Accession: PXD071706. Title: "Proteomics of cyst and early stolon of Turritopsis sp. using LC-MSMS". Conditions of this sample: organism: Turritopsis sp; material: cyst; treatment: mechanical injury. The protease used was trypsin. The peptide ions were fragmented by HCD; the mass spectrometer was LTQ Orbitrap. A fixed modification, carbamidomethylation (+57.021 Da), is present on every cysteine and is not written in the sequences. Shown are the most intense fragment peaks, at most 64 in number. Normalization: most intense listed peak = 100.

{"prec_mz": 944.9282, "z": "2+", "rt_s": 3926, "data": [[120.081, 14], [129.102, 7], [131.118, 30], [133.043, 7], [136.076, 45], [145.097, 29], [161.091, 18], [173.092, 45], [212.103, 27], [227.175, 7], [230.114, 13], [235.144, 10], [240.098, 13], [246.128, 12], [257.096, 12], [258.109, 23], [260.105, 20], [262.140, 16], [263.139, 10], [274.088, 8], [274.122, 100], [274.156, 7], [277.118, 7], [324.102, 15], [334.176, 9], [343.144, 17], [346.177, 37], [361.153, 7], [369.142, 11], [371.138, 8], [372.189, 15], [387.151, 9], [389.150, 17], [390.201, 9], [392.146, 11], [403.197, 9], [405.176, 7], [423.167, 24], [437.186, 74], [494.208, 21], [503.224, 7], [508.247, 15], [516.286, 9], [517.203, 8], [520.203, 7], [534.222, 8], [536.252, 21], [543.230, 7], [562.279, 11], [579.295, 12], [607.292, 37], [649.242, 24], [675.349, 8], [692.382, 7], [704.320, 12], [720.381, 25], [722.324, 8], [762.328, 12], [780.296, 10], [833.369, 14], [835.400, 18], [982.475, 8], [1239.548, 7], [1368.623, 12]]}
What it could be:
1) LCYVALDFEQEMQTAA [99%]
Bonds covered: 12 of 15
Peak identities: 120.08 = immonium F, 133.04 = immonium C(cam), 136.08 = immonium Y, 145.10 = TA-CO internal, 161.09 = y2, 173.09 = TA internal, 212.10 = QT-H2O internal, 230.11 = QT internal, 235.14 = YV-CO internal, 240.10 = EQ-H2O internal, 246.13 = a2, 258.11 = EQ internal, 260.11 = MQ internal, 262.14 = y3, 263.14 = YV internal, 274.12 = b2, 277.12 = FE internal, 324.10 = CY internal, 334.18 = YVA internal, 343.14 = MQT-H2O internal, 361.15 = MQT internal, 369.14 = EQE-H2O internal, 371.14 = QEM-H2O internal, 372.19 = y4-H2O, 387.15 = EQE internal, 389.15 = QEM internal, 390.20 = y4, 392.15 = DFE internal, 405.18 = FEQ internal, 423.17 = CYV internal, 437.19 = b3, 494.21 = CYVA internal, 503.22 = y5-H2O, 520.20 = DFEQ internal, 534.22 = FEQE internal, 536.25 = b4, 579.30 = a5, 607.29 = b5, 692.38 = a6, 720.38 = b6, 835.40 = b7, 982.48 = b8, 1239.55 = b10, 1368.62 = b11